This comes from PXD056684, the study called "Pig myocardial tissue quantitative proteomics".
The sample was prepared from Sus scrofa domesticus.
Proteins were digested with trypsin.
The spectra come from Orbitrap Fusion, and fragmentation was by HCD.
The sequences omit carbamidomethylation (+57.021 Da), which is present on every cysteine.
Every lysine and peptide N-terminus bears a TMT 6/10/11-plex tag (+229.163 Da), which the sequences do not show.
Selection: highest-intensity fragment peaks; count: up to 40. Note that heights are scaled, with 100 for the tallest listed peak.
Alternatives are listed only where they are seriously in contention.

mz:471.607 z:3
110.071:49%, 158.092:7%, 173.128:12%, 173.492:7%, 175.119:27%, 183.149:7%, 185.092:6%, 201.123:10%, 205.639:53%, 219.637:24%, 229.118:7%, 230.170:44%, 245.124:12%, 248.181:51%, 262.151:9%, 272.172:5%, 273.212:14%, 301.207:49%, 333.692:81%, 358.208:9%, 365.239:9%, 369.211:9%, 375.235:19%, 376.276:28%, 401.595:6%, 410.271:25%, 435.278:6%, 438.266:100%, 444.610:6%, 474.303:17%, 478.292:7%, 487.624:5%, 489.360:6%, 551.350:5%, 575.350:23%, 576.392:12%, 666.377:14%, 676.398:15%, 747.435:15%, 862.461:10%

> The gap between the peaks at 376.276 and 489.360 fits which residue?
With a residue mass of 113.084, leucine or isoleucine (L/I) matches the gap of 113.084.

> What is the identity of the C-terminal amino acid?
K, that is, lysine.

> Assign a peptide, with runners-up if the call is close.
AHLDEEIK (probable, 90%)

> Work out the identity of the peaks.
  438.27 b2
  333.69 b4++
  301.21 b1
  110.07 imm H
  230.17 cleaved tag
  376.28 y1
  410.27 a2
  219.64 b2++
  666.38 b4
  273.21 a1
  201.12 internal-LD-CO
  229.12 internal-LD
  489.36 y2
  551.35 b3

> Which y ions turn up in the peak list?
y1 and y2.